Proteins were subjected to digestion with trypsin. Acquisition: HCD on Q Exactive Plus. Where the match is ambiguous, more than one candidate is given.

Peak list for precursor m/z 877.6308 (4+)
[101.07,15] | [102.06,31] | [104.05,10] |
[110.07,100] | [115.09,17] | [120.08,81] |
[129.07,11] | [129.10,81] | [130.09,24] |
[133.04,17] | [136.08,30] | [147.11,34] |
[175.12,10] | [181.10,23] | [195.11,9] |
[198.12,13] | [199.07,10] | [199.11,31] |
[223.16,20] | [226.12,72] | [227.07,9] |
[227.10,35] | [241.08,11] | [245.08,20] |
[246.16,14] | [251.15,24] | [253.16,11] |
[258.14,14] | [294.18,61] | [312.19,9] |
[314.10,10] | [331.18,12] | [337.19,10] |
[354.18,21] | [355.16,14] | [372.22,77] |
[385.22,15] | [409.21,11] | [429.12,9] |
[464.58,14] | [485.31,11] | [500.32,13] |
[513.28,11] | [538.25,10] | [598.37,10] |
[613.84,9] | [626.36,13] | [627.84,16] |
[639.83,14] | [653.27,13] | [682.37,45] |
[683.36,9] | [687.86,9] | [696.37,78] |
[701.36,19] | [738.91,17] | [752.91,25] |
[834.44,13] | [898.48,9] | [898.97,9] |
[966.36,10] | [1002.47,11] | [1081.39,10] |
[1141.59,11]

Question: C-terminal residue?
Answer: That is lysine (K).

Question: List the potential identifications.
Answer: IRDQLKEEEIHIYQFPEC(cam)DS(ph)DEDEDFK
P(correct): 98%

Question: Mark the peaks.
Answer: 147.11 = y1, 294.18 = y2, 409.21 = y3, 538.25 = y4, 653.27 = y5, 385.22 = b3, 513.28 = b4, 626.36 = b5, 1141.59 = b9, 627.84 = b10++, 696.37 = b11++, 464.58 = b11+++, 752.91 = b12++, 834.44 = b13++, 129.10 = y1-H2O, 130.09 = y1-NH3, 966.36 = y8-H3PO4, 1081.39 = y9-H3PO4, 253.16 = b2-NH3, 687.86 = b11-NH3++, 598.37 = a5, 199.11 = PE-CO internal, 223.16 = IH-CO internal, 227.07 = DE-H2O internal, 227.10 = PE internal, 245.08 = DE internal, 251.15 = IH internal, 258.14 = KE internal, 101.07 = Q immonium, 102.06 = E immonium, 110.07 = H immonium, 120.08 = F immonium, 133.04 = C(cam) immonium, 136.08 = Y immonium

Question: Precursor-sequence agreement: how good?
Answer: +2.3 ppm, based on a calculated m/z of 877.6288.

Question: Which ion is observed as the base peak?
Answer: The ion H immonium gives the peak at m/z 110.07; it corresponds to the immonium ion of histidine.

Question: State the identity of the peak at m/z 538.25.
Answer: Ion y4 is the peak at m/z 538.25: the last 4 residues (EDFK), charge 1+.